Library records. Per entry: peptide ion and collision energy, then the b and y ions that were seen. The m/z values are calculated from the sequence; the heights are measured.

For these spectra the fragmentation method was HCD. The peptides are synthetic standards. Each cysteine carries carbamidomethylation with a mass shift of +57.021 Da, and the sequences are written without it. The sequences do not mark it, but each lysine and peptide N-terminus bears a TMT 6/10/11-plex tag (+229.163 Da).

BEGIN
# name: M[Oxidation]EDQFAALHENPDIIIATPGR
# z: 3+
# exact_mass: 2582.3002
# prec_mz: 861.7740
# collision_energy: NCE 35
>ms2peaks
Mz 1052.610 Int 100 "y(10)"
Mz 1166.653 Int 57 "y(11)"
Mz 1295.695 Int 56 "y(12)"
Mz 1038.476 Int 52 "b(7)"
Mz 749.334 Int 39 "b(4)"
Mz 1151.560 Int 37 "b(8)"
Mz 329.193 Int 30 "y(3)"
Mz 727.446 Int 25 "y(7)"
Mz 614.362 Int 23 "y(6)"
Mz 1432.754 Int 22 "y(13)"
Mz 501.278 Int 20 "y(5)"
Mz 967.439 Int 19 "b(6)"
Mz 175.119 Int 14 "y(1)"
Mz 896.402 Int 14 "b(5)"
Mz 621.275 Int 13 "b(3)"
Mz 709.335 Int 13 "b(10)^2"
Mz 716.881 Int 13 "y(13)^2"
Mz 955.557 Int 12 "y(9)"
Mz 430.241 Int 11 "y(4)"
Mz 766.356 Int 10 "b(11)^2"
Mz 644.813 Int 9 "b(9)^2"
Mz 872.396 Int 7 "b(13)^2"
Mz 1545.838 Int 6 "y(14)"
Mz 506.248 Int 4 "b(2)"
Mz 928.938 Int 4 "b(14)^2"
Mz 377.206 Int 3 "b(1)"
Mz 1687.913 Int 3 "y(16)"
Mz 232.140 Int 2 "y(2)"
END

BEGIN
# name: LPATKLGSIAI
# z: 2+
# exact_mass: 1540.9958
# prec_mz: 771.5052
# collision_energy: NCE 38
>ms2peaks
Mz 343.254 Int 100 "b(1)"
Mz 613.897 Int 36 "b(8)^2"
Mz 1199.756 Int 33 "y(10)"
Mz 670.439 Int 19 "b(9)^2"
Mz 705.958 Int 17 "b(10)^2"
Mz 485.328 Int 11 "b(5)^2"
Mz 570.381 Int 10 "b(7)^2"
Mz 541.871 Int 8 "b(6)^2"
Mz 600.382 Int 7 "y(10)^2"
Mz 511.344 Int 4 "b(3)"
Mz 969.650 Int 4 "b(5)"
Mz 1031.666 Int 3 "y(8)"
Mz 203.139 Int 2 "y(2)"
Mz 440.307 Int 2 "b(2)"
Mz 612.392 Int 2 "b(4)"
Mz 930.619 Int 2 "y(7)"
Mz 1102.703 Int 2 "y(9)"
END

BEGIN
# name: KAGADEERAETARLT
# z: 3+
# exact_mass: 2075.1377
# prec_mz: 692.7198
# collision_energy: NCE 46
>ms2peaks
Mz 451.279 Int 100 "b(5)^2"
Mz 587.428 Int 34 "b(1)"
Mz 515.800 Int 33 "b(6)^2"
Mz 901.551 Int 32 "b(5)"
Mz 561.336 Int 30 "y(5)"
Mz 761.415 Int 27 "y(7)"
Mz 580.322 Int 25 "b(7)^2"
Mz 460.288 Int 23 "y(4)"
Mz 523.783 Int 22 "y(9)^2"
Mz 294.218 Int 20 "b(1)^2"
Mz 120.066 Int 19 "y(1)"
Mz 588.304 Int 19 "y(10)^2"
Mz 358.247 Int 18 "b(3)^2"
Mz 329.736 Int 12 "b(2)^2"
Mz 690.378 Int 12 "y(6)"
Mz 233.150 Int 11 "y(2)"
Mz 389.251 Int 11 "y(3)"
Mz 459.262 Int 11 "y(8)^2"
Mz 393.766 Int 10 "b(4)^2"
Mz 844.454 Int 10 "b(12)^2"
Mz 658.465 Int 8 "b(2)"
Mz 715.487 Int 8 "b(3)"
Mz 786.524 Int 6 "b(4)"
Mz 808.936 Int 6 "b(11)^2"
Mz 658.372 Int 5 "b(8)^2"
Mz 1175.601 Int 3 "y(10)"
END

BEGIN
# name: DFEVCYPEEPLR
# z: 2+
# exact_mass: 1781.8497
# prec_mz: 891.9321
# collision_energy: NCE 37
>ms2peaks
Mz 385.256 Int 100 "y(3)"
Mz 621.308 Int 99 "b(3)"
Mz 880.407 Int 75 "b(5)"
Mz 175.119 Int 73 "y(1)"
Mz 345.197 Int 69 "b(1)"
Mz 720.377 Int 53 "b(4)"
Mz 514.298 Int 46 "y(4)"
Mz 1438.667 Int 40 "y(11)"
Mz 740.394 Int 39 "y(6)"
Mz 1043.471 Int 39 "b(6)"
Mz 1162.556 Int 31 "y(9)"
Mz 1063.488 Int 27 "y(8)"
Mz 492.266 Int 26 "b(2)"
Mz 903.457 Int 21 "y(7)"
Mz 1291.599 Int 15 "y(10)"
Mz 1398.609 Int 12 "b(9)"
Mz 1269.566 Int 10 "b(8)"
Mz 288.203 Int 3 "y(2)"
END

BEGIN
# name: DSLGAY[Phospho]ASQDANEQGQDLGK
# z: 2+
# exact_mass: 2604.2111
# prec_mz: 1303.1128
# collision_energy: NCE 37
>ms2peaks
Mz 546.381 Int 100 "y(3)"
Mz 433.297 Int 75 "y(2)"
Mz 345.197 Int 71 "b(1)"
Mz 432.229 Int 57 "b(2)"
Mz 545.313 Int 50 "b(3)"
Mz 673.372 Int 48 "b(5)"
Mz 376.276 Int 47 "y(1)"
Mz 602.335 Int 47 "b(4)"
Mz 846.488 Int 47 "y(6)"
Mz 1288.669 Int 39 "y(10)"
Mz 661.408 Int 33 "y(4)"
Mz 1317.556 Int 33 "b(10)"
Mz 916.401 Int 29 "b(6)"
Mz 1103.589 Int 20 "y(8)"
Mz 974.547 Int 19 "y(7)"
Mz 1217.632 Int 19 "y(9)"
Mz 987.439 Int 18 "b(7)"
Mz 789.467 Int 16 "y(5)"
Mz 1403.696 Int 10 "y(11)"
Mz 1618.787 Int 10 "y(13)"
Mz 1631.679 Int 8 "b(13)"
Mz 1689.824 Int 7 "y(14)"
Mz 1202.529 Int 6 "b(9)"
Mz 1502.636 Int 6 "b(12)"
Mz 1531.755 Int 5 "y(12)"
END

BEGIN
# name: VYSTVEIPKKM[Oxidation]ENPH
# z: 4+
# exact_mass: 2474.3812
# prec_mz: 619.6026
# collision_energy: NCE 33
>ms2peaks
Mz 741.760 Int 100 "b(13)^3"
Mz 253.130 Int 88 "y(2)"
Mz 680.382 Int 78 "b(4)"
Mz 908.493 Int 75 "b(6)"
Mz 156.077 Int 62 "y(1)"
Mz 727.913 Int 62 "y(8)^2"
Mz 779.450 Int 38 "b(5)"
Mz 329.239 Int 28 "b(1)"
Mz 579.334 Int 25 "b(3)"
Mz 599.343 Int 25 "y(11)^3"
Mz 492.302 Int 19 "b(2)"
Mz 485.611 Int 16 "y(8)^3"
Mz 703.746 Int 16 "b(12)^3"
Mz 611.720 Int 12 "b(10)^3"
Mz 523.306 Int 9 "y(9)^3"
Mz 848.976 Int 9 "y(10)^2"
Mz 1021.577 Int 9 "b(7)"
Mz 679.387 Int 6 "y(7)^2"
Mz 738.447 Int 6 "b(9)^2"
Mz 784.455 Int 6 "y(9)^2"
Mz 566.320 Int 3 "y(10)^3"
Mz 660.732 Int 3 "b(11)^3"
Mz 716.391 Int 3 "y(14)^3"
END

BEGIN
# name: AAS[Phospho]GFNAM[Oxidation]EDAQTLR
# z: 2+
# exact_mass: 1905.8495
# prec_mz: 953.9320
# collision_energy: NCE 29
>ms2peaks
Mz 588.346 Int 100 "y(5)"
Mz 301.207 Int 43 "b(1)"
Mz 372.244 Int 39 "b(2)"
Mz 175.119 Int 35 "y(1)"
Mz 703.373 Int 14 "y(6)"
Mz 288.203 Int 10 "y(2)"
Mz 1368.621 Int 10 "y(12)"
Mz 389.251 Int 9 "y(3)"
Mz 832.416 Int 9 "y(7)"
Mz 517.309 Int 7 "y(4)"
Mz 743.333 Int 7 "b(5)"
Mz 928.413 Int 7 "b(7)"
Mz 857.376 Int 6 "b(6)"
Mz 539.243 Int 4 "b(3)"
Mz 979.451 Int 4 "y(8)"
Mz 1050.488 Int 4 "y(9)"
Mz 1164.531 Int 4 "y(10)"
Mz 1319.518 Int 4 "b(10)"
Mz 596.264 Int 1 "b(4)"
END

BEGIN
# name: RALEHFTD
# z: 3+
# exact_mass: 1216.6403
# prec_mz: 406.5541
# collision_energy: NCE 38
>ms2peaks
Mz 350.221 Int 100 "b(4)^2"
Mz 418.751 Int 69 "b(5)^2"
Mz 699.435 Int 21 "b(4)"
Mz 235.092 Int 12 "y(2)"
Mz 134.045 Int 6 "y(1)"
Mz 285.700 Int 6 "b(3)^2"
Mz 229.158 Int 5 "b(2)^2"
Mz 193.639 Int 3 "b(1)^2"
Mz 386.271 Int 3 "b(1)"
Mz 570.393 Int 3 "b(3)"
Mz 457.308 Int 2 "b(2)"
Mz 492.285 Int 2 "b(6)^2"
Mz 836.494 Int 2 "b(5)"
END

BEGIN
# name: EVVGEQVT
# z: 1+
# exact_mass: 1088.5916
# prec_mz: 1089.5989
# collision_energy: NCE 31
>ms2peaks
Mz 871.472 Int 100 "b(6)"
Mz 458.281 Int 81 "b(2)"
Mz 743.414 Int 72 "b(5)"
Mz 557.350 Int 67 "b(3)"
Mz 359.213 Int 50 "b(1)"
Mz 970.541 Int 49 "b(7)"
Mz 614.371 Int 32 "b(4)"
END

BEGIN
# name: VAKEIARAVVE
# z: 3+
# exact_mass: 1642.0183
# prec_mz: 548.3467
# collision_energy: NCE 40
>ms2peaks
Mz 500.334 Int 100 "b(5)^2"
Mz 443.792 Int 89 "b(4)^2"
Mz 657.901 Int 85 "y(10)^2"
Mz 535.852 Int 67 "b(6)^2"
Mz 247.129 Int 50 "y(2)"
Mz 329.239 Int 48 "b(1)"
Mz 148.060 Int 46 "y(1)"
Mz 757.457 Int 43 "y(7)"
Mz 400.276 Int 28 "b(2)"
Mz 379.270 Int 24 "b(3)^2"
Mz 622.382 Int 24 "y(9)^2"
Mz 644.373 Int 17 "y(6)"
Mz 698.956 Int 17 "b(9)^2"
Mz 649.421 Int 13 "b(8)^2"
Mz 886.499 Int 13 "y(8)"
Mz 573.336 Int 11 "y(5)"
Mz 613.903 Int 9 "b(7)^2"
END

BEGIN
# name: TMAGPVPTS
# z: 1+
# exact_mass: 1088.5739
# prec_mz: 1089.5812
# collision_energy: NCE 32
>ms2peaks
Mz 786.438 Int 100 "b(6)"
Mz 590.317 Int 59 "b(4)"
Mz 533.295 Int 51 "b(3)"
Mz 462.258 Int 35 "b(2)"
Mz 304.150 Int 23 "y(3)"
Mz 687.370 Int 21 "b(5)"
Mz 331.218 Int 16 "b(1)"
Mz 984.539 Int 13 "b(8)"
Mz 500.271 Int 2 "y(5)"
Mz 207.098 Int 1 "y(2)"
Mz 557.293 Int 1 "y(6)"
Mz 628.330 Int 1 "y(7)"
Mz 759.371 Int 1 "y(8)"
Mz 883.491 Int 1 "b(7)"
END

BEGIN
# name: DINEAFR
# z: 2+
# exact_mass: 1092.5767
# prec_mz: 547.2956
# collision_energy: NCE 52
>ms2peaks
Mz 345.197 Int 100 "b(1)"
Mz 175.119 Int 85 "y(1)"
Mz 572.324 Int 43 "b(3)"
Mz 458.281 Int 32 "b(2)"
Mz 393.224 Int 17 "y(3)"
Mz 701.367 Int 15 "b(4)"
Mz 322.187 Int 9 "y(2)"
Mz 749.394 Int 8 "y(6)"
Mz 522.267 Int 3 "y(4)"
Mz 636.310 Int 3 "y(5)"
Mz 772.404 Int 1 "b(5)"
END

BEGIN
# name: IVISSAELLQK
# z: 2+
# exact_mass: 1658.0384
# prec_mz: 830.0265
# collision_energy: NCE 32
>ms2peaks
Mz 343.254 Int 100 "b(1)"
Mz 442.323 Int 92 "b(2)"
Mz 555.407 Int 59 "b(3)"
Mz 376.276 Int 51 "y(1)"
Mz 1104.646 Int 49 "y(8)"
Mz 504.334 Int 47 "y(2)"
Mz 1316.799 Int 40 "y(10)"
Mz 1217.730 Int 37 "y(9)"
Mz 929.551 Int 36 "b(7)"
Mz 617.418 Int 33 "y(3)"
Mz 730.502 Int 28 "y(4)"
Mz 1042.635 Int 28 "b(8)"
Mz 642.439 Int 25 "b(4)"
Mz 930.582 Int 25 "y(6)"
Mz 1017.614 Int 22 "y(7)"
Mz 1155.719 Int 19 "b(9)"
Mz 859.545 Int 18 "y(5)"
Mz 800.508 Int 16 "b(6)"
Mz 729.471 Int 15 "b(5)"
Mz 1283.777 Int 9 "b(10)"
END